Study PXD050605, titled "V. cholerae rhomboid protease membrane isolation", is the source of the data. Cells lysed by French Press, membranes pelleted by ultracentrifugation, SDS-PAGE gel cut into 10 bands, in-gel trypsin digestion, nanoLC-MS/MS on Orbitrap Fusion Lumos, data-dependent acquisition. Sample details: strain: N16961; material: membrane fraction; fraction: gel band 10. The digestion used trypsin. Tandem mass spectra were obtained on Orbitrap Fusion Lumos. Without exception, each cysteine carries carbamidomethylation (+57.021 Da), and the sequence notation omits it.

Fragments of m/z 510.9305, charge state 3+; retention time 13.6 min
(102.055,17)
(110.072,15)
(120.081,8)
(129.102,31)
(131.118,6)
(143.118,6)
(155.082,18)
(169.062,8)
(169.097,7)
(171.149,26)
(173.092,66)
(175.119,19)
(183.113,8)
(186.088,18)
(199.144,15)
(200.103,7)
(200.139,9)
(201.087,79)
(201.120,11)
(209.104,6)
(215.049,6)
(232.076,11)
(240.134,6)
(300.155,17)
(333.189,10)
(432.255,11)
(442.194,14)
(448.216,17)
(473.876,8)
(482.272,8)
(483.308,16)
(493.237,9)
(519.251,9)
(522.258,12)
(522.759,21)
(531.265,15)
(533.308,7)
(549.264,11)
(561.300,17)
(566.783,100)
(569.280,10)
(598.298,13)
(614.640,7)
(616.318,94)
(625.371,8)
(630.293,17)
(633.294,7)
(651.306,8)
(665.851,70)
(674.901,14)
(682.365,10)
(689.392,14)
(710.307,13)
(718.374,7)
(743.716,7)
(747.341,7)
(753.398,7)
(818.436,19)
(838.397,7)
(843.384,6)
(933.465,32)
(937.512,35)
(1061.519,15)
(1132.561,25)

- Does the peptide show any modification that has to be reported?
  No modifications to list.

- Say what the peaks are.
  175.119 -> y1, 432.255 -> y4, 561.300 -> y5, 689.392 -> y6, 818.436 -> y7, 933.465 -> y8, 1061.519 -> y9, 531.265 -> y9^2, 1132.561 -> y10, 566.783 -> y10^2, 616.318 -> y11^2, 665.851 -> y12^2, 201.087 -> b2, 300.155 -> b3, 522.258 -> y9-H2O^2, 173.092 -> a2, 171.149 -> VV-CO internal, 199.144 -> VV internal, 200.103 -> AQ internal, 102.055 -> immonium E

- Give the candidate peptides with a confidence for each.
  AEVVAQDEKESGIR
Probability: 99%

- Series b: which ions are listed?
  b2 and b3.